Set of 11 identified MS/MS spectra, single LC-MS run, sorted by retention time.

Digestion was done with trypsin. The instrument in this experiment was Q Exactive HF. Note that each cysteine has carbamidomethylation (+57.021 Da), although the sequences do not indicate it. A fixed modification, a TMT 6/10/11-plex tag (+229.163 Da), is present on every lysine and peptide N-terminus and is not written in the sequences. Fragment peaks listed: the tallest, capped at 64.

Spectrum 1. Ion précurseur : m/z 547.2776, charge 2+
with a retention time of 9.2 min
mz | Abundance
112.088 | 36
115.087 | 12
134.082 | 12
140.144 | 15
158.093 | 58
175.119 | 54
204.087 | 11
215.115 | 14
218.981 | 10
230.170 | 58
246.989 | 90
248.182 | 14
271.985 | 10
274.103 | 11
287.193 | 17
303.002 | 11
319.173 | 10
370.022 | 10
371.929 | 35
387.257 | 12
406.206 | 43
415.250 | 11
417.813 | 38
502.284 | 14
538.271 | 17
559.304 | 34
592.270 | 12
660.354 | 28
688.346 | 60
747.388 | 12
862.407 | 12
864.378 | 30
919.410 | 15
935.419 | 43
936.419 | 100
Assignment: GQSGESSGR (99%)
Error: +4.0 ppm
Assignments:
| m/z | ion |
|---|---|
| 112.088 | Imm-R-NH3 |
| 158.093 | y1-NH3 |
| 175.119 | y1 |
| 215.115 | y2-NH3 |
| 230.170 | intact tag |
| 274.103 | int(SGE) |
| 287.193 | b1 |
| 319.173 | y3 |
| 387.257 | a2 |
| 406.206 | y4 |
| 415.250 | b2 |
| 502.284 | b3 |
| 538.271 | parent-H2O++ |
| 559.304 | b4 |
| 592.270 | y6 |
| 660.354 | a5 |
| 688.346 | b5 |
| 862.407 | b7 |

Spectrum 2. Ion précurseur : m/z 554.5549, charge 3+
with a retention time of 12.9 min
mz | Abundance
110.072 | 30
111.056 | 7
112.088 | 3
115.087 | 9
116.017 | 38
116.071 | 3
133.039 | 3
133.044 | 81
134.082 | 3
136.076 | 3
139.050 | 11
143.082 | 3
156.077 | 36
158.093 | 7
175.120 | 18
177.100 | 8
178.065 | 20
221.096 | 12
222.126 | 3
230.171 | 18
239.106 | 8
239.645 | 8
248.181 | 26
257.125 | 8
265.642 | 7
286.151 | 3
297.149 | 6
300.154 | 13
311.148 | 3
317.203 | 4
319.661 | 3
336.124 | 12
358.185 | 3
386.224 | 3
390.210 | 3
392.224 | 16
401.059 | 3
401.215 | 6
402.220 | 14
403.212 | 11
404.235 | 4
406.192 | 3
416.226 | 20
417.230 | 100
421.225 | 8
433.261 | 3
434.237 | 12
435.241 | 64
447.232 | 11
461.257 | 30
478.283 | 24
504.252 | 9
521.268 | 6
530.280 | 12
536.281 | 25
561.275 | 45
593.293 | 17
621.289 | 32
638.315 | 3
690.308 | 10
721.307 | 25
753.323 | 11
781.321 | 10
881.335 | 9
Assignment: SSGCCCCGGGSQR (99%)
Error: +3.1 ppm
Assignments:
| m/z | ion |
|---|---|
| 112.088 | Imm-R-NH3 |
| 133.044 | Imm-C(cam) |
| 158.093 | y1-NH3 |
| 175.120 | y1 |
| 230.171 | intact tag |
| 286.151 | y2-NH3 |
| 317.203 | b1 |
| 386.224 | b2-H2O |
| 390.210 | y3 |
| 404.235 | b2 |
| 433.261 | a3 |
| 447.232 | y4 |
| 461.257 | b3 |
| 504.252 | y5 |
| 561.275 | y6 |
| 593.293 | a4 |
| 621.289 | b4 |
| 721.307 | y7 |
| 753.323 | a5 |
| 781.321 | b5 |
| 881.335 | y8 |

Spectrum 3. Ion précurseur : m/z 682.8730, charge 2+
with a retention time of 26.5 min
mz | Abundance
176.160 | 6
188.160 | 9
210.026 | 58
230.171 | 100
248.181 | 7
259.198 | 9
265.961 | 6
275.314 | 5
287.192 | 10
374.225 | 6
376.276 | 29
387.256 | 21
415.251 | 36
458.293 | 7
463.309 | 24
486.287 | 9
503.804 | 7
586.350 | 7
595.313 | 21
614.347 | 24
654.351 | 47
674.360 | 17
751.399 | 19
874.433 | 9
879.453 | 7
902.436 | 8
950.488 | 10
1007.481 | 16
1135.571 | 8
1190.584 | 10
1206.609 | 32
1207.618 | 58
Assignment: GQAQCQSK (99%)
Error: +2.2 ppm
Assignments:
| m/z | ion |
|---|---|
| 230.171 | intact tag |
| 259.198 | a1 |
| 287.192 | b1 |
| 376.276 | y1 |
| 387.256 | a2 |
| 415.251 | b2 |
| 458.293 | a3 |
| 463.309 | y2 |
| 486.287 | b3 |
| 586.350 | a4 |
| 614.347 | b4 |
| 674.360 | parent-NH3++ |
| 751.399 | y4 |
| 879.453 | y5 |
| 902.436 | b6 |
| 950.488 | y6 |

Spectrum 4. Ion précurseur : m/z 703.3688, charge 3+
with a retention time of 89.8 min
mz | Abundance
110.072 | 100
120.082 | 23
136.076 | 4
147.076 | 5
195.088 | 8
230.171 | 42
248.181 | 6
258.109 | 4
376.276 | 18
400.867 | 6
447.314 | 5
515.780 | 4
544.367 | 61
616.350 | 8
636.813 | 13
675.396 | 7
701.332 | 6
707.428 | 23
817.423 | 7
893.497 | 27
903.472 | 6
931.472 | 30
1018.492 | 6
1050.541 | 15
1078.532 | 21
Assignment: GETVSGGNFHGEYPAK (99%)
Error: +5.0 ppm
Assignments:
| m/z | ion |
|---|---|
| 110.072 | Imm-H |
| 120.082 | Imm-F |
| 136.076 | Imm-Y |
| 195.088 | int(HG) |
| 230.171 | intact tag |
| 376.276 | y1 |
| 447.314 | y2 |
| 515.780 | y7++ |
| 544.367 | y3 |
| 616.350 | b4 |
| 636.813 | b11++ |
| 701.332 | b12++ |
| 707.428 | y4 |
| 817.423 | b7 |
| 893.497 | y6 |
| 903.472 | a8 |
| 931.472 | b8 |
| 1050.541 | a9 |
| 1078.532 | b9 |

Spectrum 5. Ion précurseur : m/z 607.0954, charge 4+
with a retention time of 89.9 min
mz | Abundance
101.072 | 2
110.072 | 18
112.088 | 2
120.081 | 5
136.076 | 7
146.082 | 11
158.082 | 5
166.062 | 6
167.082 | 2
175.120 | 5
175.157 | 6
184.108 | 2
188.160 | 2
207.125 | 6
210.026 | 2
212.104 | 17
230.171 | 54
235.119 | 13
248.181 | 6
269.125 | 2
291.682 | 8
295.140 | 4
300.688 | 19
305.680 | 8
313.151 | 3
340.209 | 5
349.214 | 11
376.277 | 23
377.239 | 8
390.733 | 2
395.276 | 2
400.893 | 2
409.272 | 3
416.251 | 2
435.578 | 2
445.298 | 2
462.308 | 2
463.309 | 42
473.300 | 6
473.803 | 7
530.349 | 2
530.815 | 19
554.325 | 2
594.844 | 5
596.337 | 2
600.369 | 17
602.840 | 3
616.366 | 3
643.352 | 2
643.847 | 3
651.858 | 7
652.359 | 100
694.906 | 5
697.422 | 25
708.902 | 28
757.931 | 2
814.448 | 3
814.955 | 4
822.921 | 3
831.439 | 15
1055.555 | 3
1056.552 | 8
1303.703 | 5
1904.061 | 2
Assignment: MKVQDQDLPNTPHSK (99%)
Error: +5.0 ppm
Assignments:
| m/z | ion |
|---|---|
| 101.072 | Imm-Q |
| 110.072 | Imm-H |
| 184.108 | int(PN-CO) |
| 207.125 | int(PH-CO) |
| 212.104 | int(PN) |
| 230.171 | intact tag |
| 235.119 | int(PH) |
| 291.682 | y3-H2O++ |
| 295.140 | int(PNT-H2O) |
| 300.688 | y3++ |
| 313.151 | int(PNT) |
| 340.209 | y4-H2O++ |
| 349.214 | y4++ |
| 376.277 | y1 |
| 390.733 | y5-H2O++ |
| 409.272 | b3++ |
| 445.298 | y2-H2O |
| 463.309 | y2 |
| 473.300 | b4++ |
| 473.803 | b4++ isotope |
| 530.815 | b5++ |
| 594.844 | b6++ |
| 600.369 | y3 |
| 602.840 | parent-NH3++++ |
| 643.352 | b7-H2O++ |
| 643.847 | b7-NH3++ |
| 652.359 | b7++ |
| 697.422 | y4 |
| 708.902 | b8++ |
| 814.448 | b10++ |
| 814.955 | b10++ isotope |
| 1303.703 | b7 |

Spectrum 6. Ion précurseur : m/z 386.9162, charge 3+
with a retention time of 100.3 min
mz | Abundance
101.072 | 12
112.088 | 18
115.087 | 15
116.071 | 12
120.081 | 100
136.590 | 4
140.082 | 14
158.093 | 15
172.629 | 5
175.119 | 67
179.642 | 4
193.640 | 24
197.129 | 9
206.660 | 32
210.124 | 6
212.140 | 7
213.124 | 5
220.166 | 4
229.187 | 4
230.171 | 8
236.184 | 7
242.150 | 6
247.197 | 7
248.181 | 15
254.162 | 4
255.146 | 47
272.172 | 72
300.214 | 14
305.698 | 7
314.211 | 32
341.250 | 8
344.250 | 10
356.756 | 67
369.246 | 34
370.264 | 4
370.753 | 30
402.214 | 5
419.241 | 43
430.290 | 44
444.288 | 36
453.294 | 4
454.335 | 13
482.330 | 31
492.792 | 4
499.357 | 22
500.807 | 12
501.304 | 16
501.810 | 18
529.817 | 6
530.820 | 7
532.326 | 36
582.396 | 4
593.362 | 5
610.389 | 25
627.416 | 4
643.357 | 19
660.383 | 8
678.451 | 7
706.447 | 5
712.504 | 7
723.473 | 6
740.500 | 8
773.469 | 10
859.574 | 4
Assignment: RLQLFPR (99%)
Error: +2.7 ppm
Assignments:
| m/z | ion |
|---|---|
| 101.072 | Imm-Q |
| 112.088 | Imm-R-NH3 |
| 120.081 | Imm-F |
| 136.590 | y2++ |
| 158.093 | y1-NH3 |
| 175.119 | y1 |
| 193.640 | b1++ |
| 210.124 | y3++ |
| 230.171 | intact tag |
| 242.150 | int(LQ) |
| 254.162 | y2-H2O |
| 255.146 | y2-NH3 |
| 272.172 | y2 |
| 305.698 | b3-NH3++ |
| 314.211 | b3++ |
| 370.753 | b4++ |
| 402.214 | y3-NH3 |
| 419.241 | y3 |
| 444.288 | b5++ |
| 482.330 | b2-NH3 |
| 499.357 | b2 |
| 532.326 | y4 |
| 610.389 | b3-NH3 |
| 627.416 | b3 |
| 643.357 | y5-NH3 |
| 660.383 | y5 |
| 712.504 | a4 |
| 723.473 | b4-NH3 |
| 740.500 | b4 |
| 773.469 | y6 |

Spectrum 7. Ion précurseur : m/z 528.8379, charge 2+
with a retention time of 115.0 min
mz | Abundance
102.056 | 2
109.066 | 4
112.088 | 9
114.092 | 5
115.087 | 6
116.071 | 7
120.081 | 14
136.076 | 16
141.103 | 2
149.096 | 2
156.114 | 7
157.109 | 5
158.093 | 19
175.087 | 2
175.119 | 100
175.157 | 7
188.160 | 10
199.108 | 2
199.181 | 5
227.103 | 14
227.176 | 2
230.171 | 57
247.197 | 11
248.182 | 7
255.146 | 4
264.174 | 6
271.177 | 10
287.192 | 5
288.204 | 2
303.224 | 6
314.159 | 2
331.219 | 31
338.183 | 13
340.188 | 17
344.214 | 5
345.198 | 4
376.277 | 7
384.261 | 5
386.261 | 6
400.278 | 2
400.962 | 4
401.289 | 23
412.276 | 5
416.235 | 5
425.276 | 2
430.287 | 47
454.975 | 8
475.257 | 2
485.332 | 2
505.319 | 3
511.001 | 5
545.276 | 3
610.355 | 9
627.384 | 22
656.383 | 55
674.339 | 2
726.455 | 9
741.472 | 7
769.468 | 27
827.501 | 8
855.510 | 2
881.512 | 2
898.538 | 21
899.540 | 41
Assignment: TVPELIR (90%)
Error: +6.7 ppm
Assignments:
| m/z | ion |
|---|---|
| 102.056 | Imm-E |
| 112.088 | Imm-R-NH3 |
| 157.109 | y1-H2O |
| 158.093 | y1-NH3 |
| 175.119 | y1 |
| 199.108 | int(PE-CO) |
| 199.181 | int(LI-CO) |
| 227.103 | int(PE) |
| 227.176 | int(LI) |
| 230.171 | intact tag |
| 271.177 | y2-NH3 |
| 288.204 | y2 |
| 303.224 | a1 |
| 331.219 | b1 |
| 340.188 | int(PEL) |
| 384.261 | y3-NH3 |
| 401.289 | y3 |
| 412.276 | b2-H2O |
| 430.287 | b2 |
| 610.355 | y5-NH3 |
| 627.384 | y5 |
| 656.383 | b4 |
| 726.455 | y6 |
| 741.472 | a5 |
| 769.468 | b5 |

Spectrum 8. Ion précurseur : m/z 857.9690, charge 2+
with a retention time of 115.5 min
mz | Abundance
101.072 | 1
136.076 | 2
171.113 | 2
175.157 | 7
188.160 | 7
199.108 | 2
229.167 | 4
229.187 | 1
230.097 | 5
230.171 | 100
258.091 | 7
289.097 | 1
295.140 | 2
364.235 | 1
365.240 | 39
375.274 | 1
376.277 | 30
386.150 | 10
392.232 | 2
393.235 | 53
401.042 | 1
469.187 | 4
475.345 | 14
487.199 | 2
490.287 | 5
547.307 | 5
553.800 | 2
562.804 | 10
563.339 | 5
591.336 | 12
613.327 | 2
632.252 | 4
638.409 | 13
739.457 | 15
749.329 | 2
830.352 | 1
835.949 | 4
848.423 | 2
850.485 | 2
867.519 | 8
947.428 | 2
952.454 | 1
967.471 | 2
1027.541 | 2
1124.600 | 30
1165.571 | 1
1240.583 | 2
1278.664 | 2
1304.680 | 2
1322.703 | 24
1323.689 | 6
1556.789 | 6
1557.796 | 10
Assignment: YPTPCQTYVK (99%)
Error: +4.0 ppm
Assignments:
| m/z | ion |
|---|---|
| 101.072 | Imm-Q |
| 136.076 | Imm-Y |
| 171.113 | int(PT-CO) |
| 199.108 | int(PT) |
| 230.097 | int(PC-CO) |
| 230.171 | intact tag |
| 258.091 | int(PC) |
| 289.097 | int(CQ) |
| 365.240 | a1 |
| 376.277 | y1 |
| 386.150 | int(PCQ) |
| 393.235 | b1 |
| 475.345 | y2 |
| 487.199 | int(TPCQ) |
| 490.287 | b2 |
| 553.800 | y7-H2O++ |
| 562.804 | y7++ |
| 563.339 | a3 |
| 591.336 | b3 |
| 613.327 | y8++ |
| 638.409 | y3 |
| 739.457 | y4 |
| 749.329 | int(PCQTYV) |
| 848.423 | b5 |
| 850.485 | y5-NH3 |
| 867.519 | y5 |
| 1027.541 | y6 |
| 1124.600 | y7 |
| 1240.583 | b8 |
| 1304.680 | y9-H2O |
| 1322.703 | y9 |

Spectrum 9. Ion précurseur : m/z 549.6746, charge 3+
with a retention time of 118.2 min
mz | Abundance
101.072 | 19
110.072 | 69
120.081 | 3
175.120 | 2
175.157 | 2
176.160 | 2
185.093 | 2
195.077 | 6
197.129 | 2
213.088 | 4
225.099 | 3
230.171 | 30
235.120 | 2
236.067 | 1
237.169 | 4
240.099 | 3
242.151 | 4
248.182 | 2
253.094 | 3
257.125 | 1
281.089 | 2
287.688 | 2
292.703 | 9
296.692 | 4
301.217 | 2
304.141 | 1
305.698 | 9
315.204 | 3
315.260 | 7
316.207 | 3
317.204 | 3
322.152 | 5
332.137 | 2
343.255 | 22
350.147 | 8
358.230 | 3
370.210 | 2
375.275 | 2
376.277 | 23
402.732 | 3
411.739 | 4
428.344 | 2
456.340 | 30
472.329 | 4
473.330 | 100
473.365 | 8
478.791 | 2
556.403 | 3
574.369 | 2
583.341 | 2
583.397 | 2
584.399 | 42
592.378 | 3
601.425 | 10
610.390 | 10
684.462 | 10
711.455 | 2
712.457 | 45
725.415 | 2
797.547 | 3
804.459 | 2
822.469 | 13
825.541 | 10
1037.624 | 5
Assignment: ILQQIPDHPK (99%)
Error: +6.0 ppm
Assignments:
| m/z | ion |
|---|---|
| 101.072 | Imm-Q |
| 110.072 | Imm-H |
| 185.093 | int(PD-CO) |
| 213.088 | int(PD) |
| 225.099 | int(DH-CO) |
| 230.171 | intact tag |
| 235.120 | int(HP) |
| 237.169 | y2++ |
| 242.151 | int(LQ) |
| 253.094 | int(DH) |
| 257.125 | int(QQ) |
| 305.698 | y3++ |
| 315.260 | a1 |
| 343.255 | b1 |
| 350.147 | int(PDH) |
| 370.210 | int(LQQ) |
| 376.277 | y1 |
| 402.732 | y5-H2O++ |
| 411.739 | y5++ |
| 428.344 | a2 |
| 456.340 | b2 |
| 473.330 | y2 |
| 556.403 | a3 |
| 584.399 | b3 |
| 592.378 | y3-H2O |
| 610.390 | y3 |
| 684.462 | a4 |
| 712.457 | b4 |
| 725.415 | y4 |
| 797.547 | a5 |
| 804.459 | y5-H2O |
| 822.469 | y5 |
| 825.541 | b5 |
| 1037.624 | b7 |

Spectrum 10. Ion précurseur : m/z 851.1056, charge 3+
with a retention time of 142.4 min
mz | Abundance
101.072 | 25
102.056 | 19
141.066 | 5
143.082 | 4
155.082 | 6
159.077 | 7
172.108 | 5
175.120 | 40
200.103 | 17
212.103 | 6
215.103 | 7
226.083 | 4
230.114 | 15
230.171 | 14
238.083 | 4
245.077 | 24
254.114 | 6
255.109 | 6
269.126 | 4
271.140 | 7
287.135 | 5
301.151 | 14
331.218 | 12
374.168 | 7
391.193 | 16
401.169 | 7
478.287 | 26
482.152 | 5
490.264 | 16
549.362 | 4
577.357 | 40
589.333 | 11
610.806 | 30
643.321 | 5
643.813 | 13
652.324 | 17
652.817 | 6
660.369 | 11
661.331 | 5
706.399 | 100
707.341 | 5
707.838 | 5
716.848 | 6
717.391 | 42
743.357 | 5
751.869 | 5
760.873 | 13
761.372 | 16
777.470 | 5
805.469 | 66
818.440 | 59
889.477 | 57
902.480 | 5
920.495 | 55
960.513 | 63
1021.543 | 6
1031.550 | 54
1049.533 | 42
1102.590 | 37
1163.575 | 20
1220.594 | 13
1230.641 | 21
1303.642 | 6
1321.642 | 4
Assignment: TFVEVDENGTQAAAATGAVVSER (99%)
Error: +7.2 ppm
Assignments:
| m/z | ion |
|---|---|
| 101.072 | Imm-Q |
| 102.056 | Imm-E |
| 141.066 | int(GT-H2O) |
| 143.082 | int(AA) |
| 159.077 | int(GT) |
| 172.108 | int(QA-CO) |
| 175.120 | y1 |
| 200.103 | int(QA) |
| 212.103 | int(TQ-H2O) |
| 215.103 | int(VD) |
| 230.114 | int(TQ) |
| 230.171 | intact tag |
| 245.077 | int(DE) |
| 271.140 | int(QAA) |
| 287.135 | y2-NH3 |
| 301.151 | int(TQA) |
| 331.218 | b1 |
| 374.168 | y3-NH3 |
| 391.193 | y3 |
| 478.287 | b2 |
| 490.264 | y4 |
| 549.362 | a3 |
| 577.357 | b3 |
| 589.333 | y5 |
| 660.369 | y6 |
| 706.399 | b4 |
| 717.391 | y7 |
| 777.470 | a5 |
| 805.469 | b5 |
| 818.440 | y8 |
| 889.477 | y9 |
| 902.480 | b6-H2O |
| 920.495 | b6 |
| 960.513 | y10 |
| 1021.543 | a7 |
| 1031.550 | y11 |
| 1049.533 | b7 |
| 1102.590 | y12 |
| 1163.575 | b8 |
| 1220.594 | b9 |
| 1230.641 | y13 |
| 1303.642 | b10-H2O |
| 1321.642 | b10 |

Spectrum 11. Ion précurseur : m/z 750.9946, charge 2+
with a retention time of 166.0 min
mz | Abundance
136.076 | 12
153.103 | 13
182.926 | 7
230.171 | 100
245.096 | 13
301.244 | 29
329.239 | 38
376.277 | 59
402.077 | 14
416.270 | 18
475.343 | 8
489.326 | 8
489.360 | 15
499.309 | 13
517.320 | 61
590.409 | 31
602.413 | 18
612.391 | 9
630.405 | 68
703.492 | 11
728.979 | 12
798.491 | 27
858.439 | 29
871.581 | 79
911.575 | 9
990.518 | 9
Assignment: VSTLPAITLK (99%)
Error: +3.6 ppm
Assignments:
| m/z | ion |
|---|---|
| 230.171 | intact tag |
| 301.244 | a1 |
| 329.239 | b1 |
| 376.277 | y1 |
| 416.270 | b2 |
| 489.326 | a3 |
| 489.360 | y2 |
| 499.309 | b3-H2O |
| 517.320 | b3 |
| 590.409 | y3 |
| 612.391 | b4-H2O |
| 630.405 | b4 |
| 703.492 | y4 |
| 798.491 | b6 |
| 871.581 | y6 |
| 911.575 | b7 |